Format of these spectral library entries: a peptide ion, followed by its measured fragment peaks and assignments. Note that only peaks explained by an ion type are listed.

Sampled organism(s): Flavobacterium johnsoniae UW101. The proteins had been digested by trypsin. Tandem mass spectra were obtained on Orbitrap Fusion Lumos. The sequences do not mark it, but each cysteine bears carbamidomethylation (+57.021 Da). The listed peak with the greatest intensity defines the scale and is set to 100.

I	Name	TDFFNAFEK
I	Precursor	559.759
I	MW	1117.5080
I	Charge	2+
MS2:
• m/z 120.080, intensità 100 (imm. F)
• m/z 147.112, intensità 26 (y1)
• m/z 189.086, intensità 46 (a2)
• m/z 217.081, intensità 86 (b2)
• m/z 258.144, intensità 27 (y2-H2O)
• m/z 276.156, intensità 17 (y2)
• m/z 277.117, intensità 18 (internal FE)
• m/z 333.154, intensità 18 (internal FNA)
• m/z 409.185, intensità 24 (internal FFN)
• m/z 423.221, intensità 44 (y3)
• m/z 494.259, intensità 19 (y4)
• m/z 591.276, intensità 18 (y5-NH3)
• m/z 608.302, intensità 40 (y5)
• m/z 755.367, intensità 63 (y6)
• m/z 902.435, intensità 71 (y7)
END
Confidence: 99%